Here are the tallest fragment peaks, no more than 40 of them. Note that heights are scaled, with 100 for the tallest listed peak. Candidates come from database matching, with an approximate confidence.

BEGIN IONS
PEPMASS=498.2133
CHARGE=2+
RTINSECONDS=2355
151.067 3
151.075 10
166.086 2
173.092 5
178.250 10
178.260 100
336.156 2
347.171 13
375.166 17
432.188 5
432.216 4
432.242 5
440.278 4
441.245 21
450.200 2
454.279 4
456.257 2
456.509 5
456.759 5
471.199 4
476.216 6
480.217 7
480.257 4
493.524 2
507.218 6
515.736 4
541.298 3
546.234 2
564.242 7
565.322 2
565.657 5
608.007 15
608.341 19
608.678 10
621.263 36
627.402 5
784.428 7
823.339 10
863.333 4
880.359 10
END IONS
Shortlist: {"GGPYGGGNYGP": 0.99}
Monoisotopic mass: 994.4145 Da
Error: -2.4 ppm
Source protein: Heterogeneous nuclear ribonucleoproteins A2/B1 (HNRNPA2B1, P22626)
Location: 328-338
Species: Homo sapiens
Residues the ladder does not order: G1-Y4
Annotated peaks: 621.263 -> y7 | 375.166 -> b4 | 347.171 -> a4 | 823.339 -> b9 | 880.359 -> b10 | 564.242 -> y6 | 507.218 -> y5 | 432.188 -> b5 | 173.092 -> y2 | 471.199 -> b6-H2O | 863.333 -> b10-NH3 | 450.200 -> y4 | 336.156 -> y3 | 546.234 -> b7

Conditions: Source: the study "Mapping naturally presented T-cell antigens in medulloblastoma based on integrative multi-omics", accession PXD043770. The sample analysed here came from Homo sapiens. Conditions of this sample: material: brain tumor tissue; clinical group: medulloblastoma; extract: HLA class I immunoprecipitation (W6/32). Undigested sample; no protease applied. Fragmentation by CID; spectra measured on Orbitrap Fusion Lumos.